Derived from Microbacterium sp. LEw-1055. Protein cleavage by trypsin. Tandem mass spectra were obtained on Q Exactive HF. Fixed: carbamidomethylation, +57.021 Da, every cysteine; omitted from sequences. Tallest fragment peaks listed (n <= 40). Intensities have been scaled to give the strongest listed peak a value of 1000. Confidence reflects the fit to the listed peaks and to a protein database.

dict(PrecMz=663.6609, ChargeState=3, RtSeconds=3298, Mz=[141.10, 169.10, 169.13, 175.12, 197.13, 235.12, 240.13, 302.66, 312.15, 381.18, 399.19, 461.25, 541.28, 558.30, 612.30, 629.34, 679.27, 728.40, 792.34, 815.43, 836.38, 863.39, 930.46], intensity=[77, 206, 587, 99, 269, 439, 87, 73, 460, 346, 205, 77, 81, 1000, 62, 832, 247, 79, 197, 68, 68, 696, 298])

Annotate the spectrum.
175.12  y1 +R
461.25  y5
558.30  y6 +P
629.34  y7 +A
728.40  y8 +V
815.43  y9 +S
930.46  y10 +D
235.12  b2 +PH
679.27  b6
792.34  b7 +L
863.39  b8 +A
541.28  y6-NH3
141.10  internal AP-CO
169.10  internal AP
169.13  internal PV-CO
197.13  internal PV
240.13  internal APA
312.15  internal PVD
399.19  internal PVDS

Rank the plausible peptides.
  PHEEADLAPVDSVAPAASGR: 99%

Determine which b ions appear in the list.
b2, b6, b7 and b8.

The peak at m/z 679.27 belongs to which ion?
The ion at m/z 679.27 is b6, corresponding to the first 6 residues (PHEEAD), charge 1+.

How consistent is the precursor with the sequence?
Referenced to the computed m/z of 663.6606, the error is +0.5 ppm.

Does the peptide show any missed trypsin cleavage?
Zero.